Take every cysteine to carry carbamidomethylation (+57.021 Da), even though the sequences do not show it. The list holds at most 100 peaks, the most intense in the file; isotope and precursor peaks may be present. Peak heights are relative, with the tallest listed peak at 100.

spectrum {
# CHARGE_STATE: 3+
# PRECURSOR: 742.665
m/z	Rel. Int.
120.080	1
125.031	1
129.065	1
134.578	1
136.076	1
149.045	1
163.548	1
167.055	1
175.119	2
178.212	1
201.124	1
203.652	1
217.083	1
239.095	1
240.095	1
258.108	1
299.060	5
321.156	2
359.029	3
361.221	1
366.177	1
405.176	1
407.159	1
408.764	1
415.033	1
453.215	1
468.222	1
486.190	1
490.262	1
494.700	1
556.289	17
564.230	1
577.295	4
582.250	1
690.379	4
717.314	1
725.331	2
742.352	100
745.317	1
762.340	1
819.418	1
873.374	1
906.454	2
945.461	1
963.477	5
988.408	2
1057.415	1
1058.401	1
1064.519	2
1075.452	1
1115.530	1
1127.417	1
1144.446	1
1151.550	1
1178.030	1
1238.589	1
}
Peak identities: 136.076 immonium Y, 175.119 y_1+, 201.124 a_2+, 217.083 internal-SE, 361.221 y_3+, 366.177 b_3+, 407.159 internal-YQD, 453.215 b_4+, 486.190 b_8-NH3++, 490.262 y_4+, 494.700 b_8++, 577.295 y_5+, 582.250 b_5+, 690.379 y_6+, 745.317 b_6+, 819.418 y_7+, 873.374 b_7+, 906.454 y_8+, 945.461 y_9-H2O+, 963.477 y_9+, 988.408 b_8+, 1057.415 b_9-H2O+, 1058.401 b_9-NH3+, 1064.519 y_10+, 1144.446 b_10-H2O+, 1151.550 y_11+, 1238.589 y_12+
Matches: {"DIHSEYQDSSTGSELSESVR": "99%"}
Modifications: none | Molecular formula: C90H140N26O40 | Theoretical neutral mass: 2224.9720 Da | Intensity explained: 20% | Backbone bonds with an ion: 16 of 19 | From protein: protein kinase C (LOC113504905, A0A7E5WSD2) | Position in protein: 282-301 | Organism: Trichoplusia ni | Measured neutral mass: 2224.973 Da | Stretches of unproven order: D1-H3, S18-V19

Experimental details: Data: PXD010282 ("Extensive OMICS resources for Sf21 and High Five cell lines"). The study's record names Spodoptera frugiperda and Trichoplusia ni. Recorded for this sample: strain: High Five; material: cells; extract: tryptic peptides, high pH reversed-phase prefractionated; method: MaxQuant Andromeda peak list, HCD FTMS. Peptides were produced with trypsin as the protease. Where isotope peaks gave a fragment's charge, it was converted to its singly charged m/z.